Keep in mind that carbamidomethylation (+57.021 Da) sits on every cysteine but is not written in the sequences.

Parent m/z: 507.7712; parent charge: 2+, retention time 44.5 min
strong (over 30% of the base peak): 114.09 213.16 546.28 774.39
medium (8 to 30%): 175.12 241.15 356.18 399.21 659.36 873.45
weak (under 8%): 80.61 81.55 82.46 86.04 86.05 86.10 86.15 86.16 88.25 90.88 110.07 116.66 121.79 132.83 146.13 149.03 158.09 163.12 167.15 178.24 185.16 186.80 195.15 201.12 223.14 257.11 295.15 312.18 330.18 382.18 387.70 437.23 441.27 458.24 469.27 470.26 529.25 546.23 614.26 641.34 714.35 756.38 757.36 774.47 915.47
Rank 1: (ac)-VVDIFSHR
Confidence: 0.85
Alternatives: nothing close
PTMs: acetylation on the N-terminus; Molecular formula: C46H71N13O13; Share of listed intensity explained: 87%; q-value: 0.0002; Species: Prevotella intermedia
Annotated peaks: y1 +R = 175.12, y2 +H = 312.18, y3 +S = 399.21, y4 +F = 546.28, y5 +I = 659.36, y5++ = 330.18, y6 +D = 774.39, y6++ = 387.70, y7 +V = 873.45, y7++ = 437.23, b2 +(ac)-VV = 241.15, b3 +D = 356.18, b4 +I = 469.27, y1-NH3 = 158.09, y2-NH3 = 295.15, y3-NH3 = 382.18, y4-NH3 = 529.25, y5-H2O = 641.34, y6-H2O = 756.38, y6-NH3 = 757.36, b2-H2O = 223.14, a1 = 114.09, a2 = 213.16, a4 = 441.27, Imm-L/I = 86.10, Imm-H = 110.07

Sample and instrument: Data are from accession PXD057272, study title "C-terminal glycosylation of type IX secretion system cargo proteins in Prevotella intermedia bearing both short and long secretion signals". Material from Prevotella intermedia ATCC 25611 = DSM 20706 was analysed. The digestion used trypsin. Peptides were fragmented with HCD and the spectra were recorded on Orbitrap Fusion Lumos.